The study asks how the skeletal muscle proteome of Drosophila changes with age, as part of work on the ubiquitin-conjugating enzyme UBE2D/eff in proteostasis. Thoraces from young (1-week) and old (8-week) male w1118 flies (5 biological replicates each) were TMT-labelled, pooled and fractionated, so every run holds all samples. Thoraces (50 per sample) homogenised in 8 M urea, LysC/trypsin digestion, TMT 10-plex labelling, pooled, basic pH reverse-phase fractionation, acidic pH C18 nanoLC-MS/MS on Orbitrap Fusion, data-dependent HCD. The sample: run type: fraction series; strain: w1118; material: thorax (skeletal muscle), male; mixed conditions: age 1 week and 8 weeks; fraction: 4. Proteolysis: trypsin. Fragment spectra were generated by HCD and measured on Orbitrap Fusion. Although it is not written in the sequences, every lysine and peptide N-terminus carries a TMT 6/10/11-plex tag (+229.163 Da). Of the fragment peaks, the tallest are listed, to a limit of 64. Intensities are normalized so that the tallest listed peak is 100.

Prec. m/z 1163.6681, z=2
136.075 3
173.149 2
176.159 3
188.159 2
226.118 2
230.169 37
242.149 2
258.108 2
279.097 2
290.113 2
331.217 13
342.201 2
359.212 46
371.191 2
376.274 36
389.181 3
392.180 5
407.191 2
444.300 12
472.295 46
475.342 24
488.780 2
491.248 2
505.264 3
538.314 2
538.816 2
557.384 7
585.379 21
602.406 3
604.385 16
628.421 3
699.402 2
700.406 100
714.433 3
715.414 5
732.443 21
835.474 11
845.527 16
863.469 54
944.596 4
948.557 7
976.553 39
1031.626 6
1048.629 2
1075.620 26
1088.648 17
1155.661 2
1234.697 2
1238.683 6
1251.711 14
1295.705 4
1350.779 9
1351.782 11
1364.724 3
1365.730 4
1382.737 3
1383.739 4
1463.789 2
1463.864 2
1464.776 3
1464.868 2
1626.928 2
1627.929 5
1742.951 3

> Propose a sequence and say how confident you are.
ELIDYIVYGSVIQEVK
Confidence: secure

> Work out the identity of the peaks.
b4	700.406
b5	863.469
b1	359.212
b2	472.295
b6	976.553
cleaved tag	230.169
y1	376.274
b7	1075.620
y2	475.342
b3	585.379
y4	732.443
y8	1088.648
y3	604.385
y5	845.527
y9	1251.711
a1	331.217
a2	444.300
y10 13C	1351.782
a5	835.474
y10	1350.779
a6	948.557
a3	557.384
b8	1238.683
y7	1031.626
internal-IDY	392.180
y4-NH3	715.414
y6	944.596
b9	1295.705
b10-H2O 13C	1365.730
b10 13C	1383.739
immonium Y	136.075
b10-H2O	1364.724
y4-H2O	714.433
internal-LIDY	505.264
b10	1382.737
internal-DYIV	491.248
internal-LID	342.201
y11 13C	1464.868
y11	1463.864
internal-IQE	371.191
internal-QE	258.108
y12	1626.928
internal-VYGS	407.191
b11-H2O	1463.789
internal-IQ	242.149
internal-DY	279.097

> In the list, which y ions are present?
y1, y2, y3, y4, y5, y6, y7, y8, y9, y10, y11 and y12.

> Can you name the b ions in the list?
b1, b2, b3, b4, b5, b6, b7, b8, b9 and b10.

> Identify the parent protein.
acetyl-CoA C-acyltransferase (Mtpbeta, O77466), residues 86 to 101.